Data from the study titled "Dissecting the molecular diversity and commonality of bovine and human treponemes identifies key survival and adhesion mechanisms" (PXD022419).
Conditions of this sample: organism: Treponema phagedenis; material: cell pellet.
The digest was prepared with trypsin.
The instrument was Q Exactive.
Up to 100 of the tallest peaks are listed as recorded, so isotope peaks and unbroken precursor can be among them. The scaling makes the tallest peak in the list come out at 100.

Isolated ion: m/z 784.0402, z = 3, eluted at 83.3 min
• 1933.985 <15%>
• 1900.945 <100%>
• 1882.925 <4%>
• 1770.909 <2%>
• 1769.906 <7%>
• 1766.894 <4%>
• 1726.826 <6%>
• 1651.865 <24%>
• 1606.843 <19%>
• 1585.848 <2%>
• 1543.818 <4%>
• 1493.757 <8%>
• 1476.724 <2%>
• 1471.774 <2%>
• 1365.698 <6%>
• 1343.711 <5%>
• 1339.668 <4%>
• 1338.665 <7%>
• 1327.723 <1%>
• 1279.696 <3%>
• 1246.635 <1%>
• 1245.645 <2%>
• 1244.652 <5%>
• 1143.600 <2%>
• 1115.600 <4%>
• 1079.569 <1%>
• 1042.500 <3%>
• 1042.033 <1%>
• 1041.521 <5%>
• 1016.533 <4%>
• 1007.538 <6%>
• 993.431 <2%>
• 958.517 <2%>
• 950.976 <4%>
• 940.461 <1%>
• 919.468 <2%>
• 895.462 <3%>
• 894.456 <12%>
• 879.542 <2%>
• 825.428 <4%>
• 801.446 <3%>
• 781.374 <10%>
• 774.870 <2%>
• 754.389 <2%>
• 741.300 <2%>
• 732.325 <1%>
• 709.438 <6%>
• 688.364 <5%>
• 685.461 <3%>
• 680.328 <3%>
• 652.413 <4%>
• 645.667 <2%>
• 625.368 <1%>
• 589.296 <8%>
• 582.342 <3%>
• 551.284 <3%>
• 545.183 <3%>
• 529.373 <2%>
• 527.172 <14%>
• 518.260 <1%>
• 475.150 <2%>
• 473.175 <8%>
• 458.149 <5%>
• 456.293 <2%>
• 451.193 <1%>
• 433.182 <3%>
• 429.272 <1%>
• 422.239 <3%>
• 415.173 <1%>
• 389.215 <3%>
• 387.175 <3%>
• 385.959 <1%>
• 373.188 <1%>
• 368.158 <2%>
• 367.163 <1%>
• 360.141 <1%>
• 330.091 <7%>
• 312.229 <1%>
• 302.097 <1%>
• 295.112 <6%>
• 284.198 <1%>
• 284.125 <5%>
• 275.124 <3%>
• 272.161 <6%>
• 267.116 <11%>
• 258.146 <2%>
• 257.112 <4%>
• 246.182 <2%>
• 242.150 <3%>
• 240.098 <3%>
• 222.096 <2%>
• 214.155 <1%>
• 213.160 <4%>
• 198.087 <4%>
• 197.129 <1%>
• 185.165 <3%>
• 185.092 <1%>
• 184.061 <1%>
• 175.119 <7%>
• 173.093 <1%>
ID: C[+39.9949]WQSLTAEQQQILTEEFQK, tentative, 40%
Peak annotations: y2-NH3 at 258.146; a2 at 302.097; b2 at 330.091; y3 at 422.239; b3 at 458.149; b4-H2O at 527.172; b4 at 545.183; y4 at 551.284; y5 at 680.328; b6-H2O at 741.300; y6 at 781.374; y7 at 894.456; y7 13C at 895.462; y8 at 1007.538